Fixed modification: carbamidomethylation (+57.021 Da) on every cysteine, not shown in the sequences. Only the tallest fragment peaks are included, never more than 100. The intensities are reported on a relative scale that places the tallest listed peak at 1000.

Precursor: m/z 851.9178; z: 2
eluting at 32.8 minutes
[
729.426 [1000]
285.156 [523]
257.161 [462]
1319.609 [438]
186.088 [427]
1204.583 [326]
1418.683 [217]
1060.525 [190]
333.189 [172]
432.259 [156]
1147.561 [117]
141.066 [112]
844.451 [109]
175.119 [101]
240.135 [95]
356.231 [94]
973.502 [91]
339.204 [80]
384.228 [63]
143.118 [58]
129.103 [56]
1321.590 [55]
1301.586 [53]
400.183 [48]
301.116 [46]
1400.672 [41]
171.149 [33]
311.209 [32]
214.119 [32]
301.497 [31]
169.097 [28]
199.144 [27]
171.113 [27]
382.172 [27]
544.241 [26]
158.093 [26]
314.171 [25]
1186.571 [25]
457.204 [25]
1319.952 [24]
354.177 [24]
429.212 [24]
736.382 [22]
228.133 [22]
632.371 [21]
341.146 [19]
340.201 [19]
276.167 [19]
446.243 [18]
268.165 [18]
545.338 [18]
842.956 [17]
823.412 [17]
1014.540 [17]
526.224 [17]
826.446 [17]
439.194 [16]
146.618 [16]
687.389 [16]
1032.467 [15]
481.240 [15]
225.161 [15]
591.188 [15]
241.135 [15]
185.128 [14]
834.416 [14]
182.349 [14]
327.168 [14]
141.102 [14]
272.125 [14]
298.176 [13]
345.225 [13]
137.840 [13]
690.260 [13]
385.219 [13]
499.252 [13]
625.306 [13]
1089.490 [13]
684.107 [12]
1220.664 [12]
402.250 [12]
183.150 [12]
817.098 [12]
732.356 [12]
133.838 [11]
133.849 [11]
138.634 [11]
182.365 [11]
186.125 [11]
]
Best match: GGAVVDGSSEDPSIVGTR [0.99]
Modified residues: none
Elemental formula: C69H115N21O29
Theoretical neutral mass: 1701.8170 Da
Error: +2.4 ppm
Matched intensity: 79%
Cleavages seen: 16 of 17
Source protein: O-methyltransferase (OGH68_10310, A0ABY6I4E5)
Species: Streptomyces peucetius
Stretches of unproven order: G2-A3
Fragment annotation:
143.118  int(AV-CO)
158.093  a_3+
171.113  int(AV)
171.149  int(VV-CO)
175.119  y_1+
186.088  b_3+
199.144  int(VV)
228.133  int(GAV)
257.161  a_4+
272.125  int(VDG)
276.167  y_2+
285.156  b_4+
298.176  int(PSI)
314.171  int(VVD)
333.189  y_3+
356.231  a_5+
384.228  b_5+
432.259  y_4+
481.240  b_6-H2O+
499.252  b_6+
545.338  y_5+
632.371  y_6+
729.426  y_7+
823.412  y_17++
826.446  y_8-H2O+
844.451  y_8+
973.502  y_9+
1060.525  y_10+
1147.561  y_11+
1186.571  y_12-H2O+
1204.583  y_12+
1301.586  y_13-H2O+
1319.609  y_13+
1400.672  y_14-H2O+
1418.683  y_14+

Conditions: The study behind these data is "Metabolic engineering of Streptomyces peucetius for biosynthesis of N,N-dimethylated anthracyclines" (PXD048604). Material from Streptomyces peucetius subsp. caesius was analysed. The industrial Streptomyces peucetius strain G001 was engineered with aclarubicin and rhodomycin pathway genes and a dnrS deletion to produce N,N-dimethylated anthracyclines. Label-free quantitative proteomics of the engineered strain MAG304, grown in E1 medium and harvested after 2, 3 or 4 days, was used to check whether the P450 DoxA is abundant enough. The digest was prepared with trypsin. How were the spectra acquired? On Q Exactive HF, using HCD.